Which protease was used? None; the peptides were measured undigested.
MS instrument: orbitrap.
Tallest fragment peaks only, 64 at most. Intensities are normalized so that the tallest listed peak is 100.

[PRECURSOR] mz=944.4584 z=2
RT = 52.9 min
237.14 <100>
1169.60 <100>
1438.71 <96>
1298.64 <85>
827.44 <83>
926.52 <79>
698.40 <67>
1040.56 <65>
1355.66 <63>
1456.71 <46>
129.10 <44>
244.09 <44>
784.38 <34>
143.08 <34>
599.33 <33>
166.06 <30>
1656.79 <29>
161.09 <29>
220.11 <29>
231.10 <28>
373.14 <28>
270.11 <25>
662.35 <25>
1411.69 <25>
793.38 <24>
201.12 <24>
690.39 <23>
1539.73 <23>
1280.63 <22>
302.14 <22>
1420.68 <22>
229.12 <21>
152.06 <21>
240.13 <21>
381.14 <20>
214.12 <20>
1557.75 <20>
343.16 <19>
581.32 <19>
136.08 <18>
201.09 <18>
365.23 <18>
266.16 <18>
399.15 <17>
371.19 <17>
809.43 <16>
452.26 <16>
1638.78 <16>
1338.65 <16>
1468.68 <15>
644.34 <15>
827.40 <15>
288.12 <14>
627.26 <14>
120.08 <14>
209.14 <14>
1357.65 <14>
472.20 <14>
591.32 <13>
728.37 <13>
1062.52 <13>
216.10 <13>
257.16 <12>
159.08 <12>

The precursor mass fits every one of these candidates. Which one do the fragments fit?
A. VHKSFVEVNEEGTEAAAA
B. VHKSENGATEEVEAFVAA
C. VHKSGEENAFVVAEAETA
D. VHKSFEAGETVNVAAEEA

A

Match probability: 99%
Identified fragments:
mz,ion
120.08,Imm-F
143.08,y2-H2O+
159.08,internal GT
161.09,y2+
201.09,internal EA
201.12,internal VE-CO
209.14,a2+
214.12,y3-H2O+
216.10,internal NE-CO
229.12,internal VE
231.10,internal TE
237.14,b2+
244.09,internal NE
266.16,internal HK
270.11,internal EGT-H2O
288.12,internal EGT
302.14,internal TEA
343.16,internal EVN
365.23,b3+
373.14,internal NEE
452.26,b4+
472.20,internal EVNE
581.32,b5-H2O+
599.33,b5+
698.40,b6+
784.38,b14-H2O++
793.38,b14++
809.43,b7-H2O+
827.44,b7+
926.52,b8+
1040.56,b9+
1169.60,b10+
1280.63,b11-H2O+
1298.64,b11+
1338.65,b12-NH3+
1355.66,b12+
1438.71,b13-H2O+
1456.71,b13+
1638.78,b15-H2O+
1656.79,b15+